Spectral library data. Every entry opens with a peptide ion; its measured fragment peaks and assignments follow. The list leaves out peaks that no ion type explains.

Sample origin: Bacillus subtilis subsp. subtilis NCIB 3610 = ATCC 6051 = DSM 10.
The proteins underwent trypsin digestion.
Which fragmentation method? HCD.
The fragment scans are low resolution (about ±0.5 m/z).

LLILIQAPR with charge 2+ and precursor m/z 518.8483
- 227.19/100 [b(2)]
- 810.47/93 [y(7)]
- 697.31/92 [y(6)]
- 584.25/77 [y(5)]
- 471.21/45 [y(4)]
- 340.25/43 [b(3)]
- 698.31/32 [y(6) 13C]
- 811.40/27 [y(7) 13C]
- 585.36/19 [y(5) 13C]
- 343.15/16 [y(3)]
- 453.17/14 [b(4)]
- 272.05/13 [y(2)]
- 472.23/13 [y(4) 13C]
- 510.02/11 [precursor-H2O++]
- 292.87/8 [y(5)++]
- 923.44/7 [y(8)]
- 435.17/7 [b(4)-H2O]
- 255.21/7 [y(2)-NH3]
P(correct): 99%

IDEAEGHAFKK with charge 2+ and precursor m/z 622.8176
- 566.35/100 [y(10)++]
- 508.81/68 [y(9)++]
- 229.24/57 [b(2)]
- 1131.61/52 [y(10)]
- 613.79/47 [precursor-H2O++]
- 687.27/46 [y(6)]
- 887.44/35 [y(8)]
- 201.13/33 [a(2)]
- 816.32/32 [y(7)]
- 499.95/31 [y(9)-H2O++]
- 1016.46/28 [y(9)]
- 358.08/27 [b(3)]
- 493.26/21 [y(4)]
- 275.22/20 [y(2)]
- 422.25/19 [y(3)]
- 888.31/18 [y(8) 13C]
- 1132.54/17 [y(10) 13C]
- 752.12/16 [b(7)]
- 970.32/16 [b(9)]
- 688.17/16 [y(6) 13C]
- 630.22/16 [y(5)]
- 823.29/14 [b(8)]
- 444.37/14 [y(8)++]
- 1098.58/14 [b(10)]
- 1017.46/13 [y(9) 13C]
- 817.35/12 [y(7) 13C]
- 558.27/11 [b(5)]
- 429.19/11 [b(4)]
- 408.78/11 [y(7)++]
- 257.17/8 [y(2)-H2O]
- 998.37/8 [y(9)-H2O]
- 494.07/7 [y(4) 13C]
- 423.18/7 [y(3) 13C]
- 798.26/6 [y(7)-H2O]
P(correct): 99%